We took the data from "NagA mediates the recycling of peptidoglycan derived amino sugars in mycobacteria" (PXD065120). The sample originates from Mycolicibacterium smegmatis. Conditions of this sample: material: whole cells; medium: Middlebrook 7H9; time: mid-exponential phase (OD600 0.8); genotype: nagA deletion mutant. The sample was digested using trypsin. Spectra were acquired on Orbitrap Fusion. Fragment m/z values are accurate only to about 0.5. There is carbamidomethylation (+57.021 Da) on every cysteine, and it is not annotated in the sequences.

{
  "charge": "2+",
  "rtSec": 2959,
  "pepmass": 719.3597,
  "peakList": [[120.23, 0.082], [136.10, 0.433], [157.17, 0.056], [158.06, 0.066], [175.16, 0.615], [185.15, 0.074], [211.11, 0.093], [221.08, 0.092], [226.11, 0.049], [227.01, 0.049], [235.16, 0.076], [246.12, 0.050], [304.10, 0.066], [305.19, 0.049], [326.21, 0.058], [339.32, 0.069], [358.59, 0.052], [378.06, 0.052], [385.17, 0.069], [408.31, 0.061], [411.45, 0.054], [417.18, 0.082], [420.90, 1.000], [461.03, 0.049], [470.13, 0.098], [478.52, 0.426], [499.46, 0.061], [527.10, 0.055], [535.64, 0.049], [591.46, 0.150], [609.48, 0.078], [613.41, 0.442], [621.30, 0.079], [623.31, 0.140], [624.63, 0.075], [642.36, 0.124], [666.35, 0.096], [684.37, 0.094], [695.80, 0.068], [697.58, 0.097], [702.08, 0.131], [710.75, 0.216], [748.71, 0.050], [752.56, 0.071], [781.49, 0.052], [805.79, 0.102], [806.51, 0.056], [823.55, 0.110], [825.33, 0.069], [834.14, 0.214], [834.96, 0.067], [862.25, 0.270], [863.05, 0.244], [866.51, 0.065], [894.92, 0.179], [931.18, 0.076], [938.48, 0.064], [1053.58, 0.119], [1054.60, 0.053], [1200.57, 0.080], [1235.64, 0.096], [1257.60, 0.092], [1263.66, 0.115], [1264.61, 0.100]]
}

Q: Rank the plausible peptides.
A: YGFDDARPVLER
Reliability: 99%

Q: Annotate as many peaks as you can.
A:
mz,ion
120.23,F immonium
157.17,y1-H2O
158.06,y1-NH3
175.16,y1
221.08,b2
304.10,y2
385.17,y6(2+)
417.18,y3
420.90,y7(2+)
478.52,y8(2+)
499.46,y4-NH3
609.48,y10(2+)
613.41,y5
752.56,y6-NH3
823.55,y7-NH3
825.33,b7
938.48,y8-NH3
1053.58,y9-NH3
1054.60,y9-NH3 M+1
1200.57,y10-NH3
1235.64,a11
1257.60,y11-NH3
1263.66,b11
1264.61,b11 M+1

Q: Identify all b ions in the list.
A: b2, b7 and b11.

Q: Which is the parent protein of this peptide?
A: Chorismate synthase (aroC, A0QWQ9), residues 123 to 134.